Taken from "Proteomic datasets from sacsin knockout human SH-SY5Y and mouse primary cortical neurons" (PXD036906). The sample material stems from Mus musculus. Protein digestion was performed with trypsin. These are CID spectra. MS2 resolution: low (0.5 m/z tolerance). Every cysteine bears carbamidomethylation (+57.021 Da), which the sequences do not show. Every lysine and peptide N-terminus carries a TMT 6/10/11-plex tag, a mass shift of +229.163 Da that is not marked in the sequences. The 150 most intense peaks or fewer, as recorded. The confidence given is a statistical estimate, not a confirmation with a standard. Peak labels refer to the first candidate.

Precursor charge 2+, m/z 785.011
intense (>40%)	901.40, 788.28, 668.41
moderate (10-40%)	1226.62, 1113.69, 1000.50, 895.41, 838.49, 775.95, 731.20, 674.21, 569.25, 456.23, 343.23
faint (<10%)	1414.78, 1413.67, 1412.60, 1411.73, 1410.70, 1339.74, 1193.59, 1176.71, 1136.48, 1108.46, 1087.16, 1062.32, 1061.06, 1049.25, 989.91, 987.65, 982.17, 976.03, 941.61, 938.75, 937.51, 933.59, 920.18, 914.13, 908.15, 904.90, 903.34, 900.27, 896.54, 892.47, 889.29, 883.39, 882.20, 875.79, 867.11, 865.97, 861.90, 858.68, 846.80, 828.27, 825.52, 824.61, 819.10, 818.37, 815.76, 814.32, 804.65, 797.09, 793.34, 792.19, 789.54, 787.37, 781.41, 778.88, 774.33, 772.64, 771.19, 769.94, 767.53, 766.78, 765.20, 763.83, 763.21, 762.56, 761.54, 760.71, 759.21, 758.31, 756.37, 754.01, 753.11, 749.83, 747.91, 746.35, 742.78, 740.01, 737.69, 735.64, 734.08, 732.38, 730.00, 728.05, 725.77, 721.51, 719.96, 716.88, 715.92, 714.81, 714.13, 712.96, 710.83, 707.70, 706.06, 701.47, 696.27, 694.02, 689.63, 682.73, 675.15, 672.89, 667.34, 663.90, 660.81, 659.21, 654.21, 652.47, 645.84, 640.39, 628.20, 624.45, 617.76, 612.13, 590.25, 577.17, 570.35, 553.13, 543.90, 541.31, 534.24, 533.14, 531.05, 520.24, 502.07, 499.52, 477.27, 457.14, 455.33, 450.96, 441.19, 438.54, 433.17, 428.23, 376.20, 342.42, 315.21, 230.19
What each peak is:
376.20  y1 +K
433.17  y2 +G
520.24  y3 +S
674.21  y5 +PG
731.20  y6 +G
788.28  y7 +G
901.40  y8 +I
1000.50  y9 +V
1113.69  y10 +L
1226.62  y11 +I
343.23  b1 +I
456.23  b2 +I
569.25  b3 +L
668.41  b4 +V
838.49  b6 +IG
895.41  b7 +G
1136.48  b10 +PGS
315.21  a1
541.31  a3
640.39  a4
775.95  prec-H2O^2
457.14  b2+i
570.35  b3+i
675.15  y5+i
732.38  y6+i
896.54  b7+i
Best hit: IILVIGGPGSGK
Estimated confidence: 99%
Calculated mass: 1568.0067 Da
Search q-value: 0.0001
From protein: Adenylate kinase isoenzyme 5 (Ak5, Q920P5)
Species: Mus musculus
Neutral mass: 1568.007 Da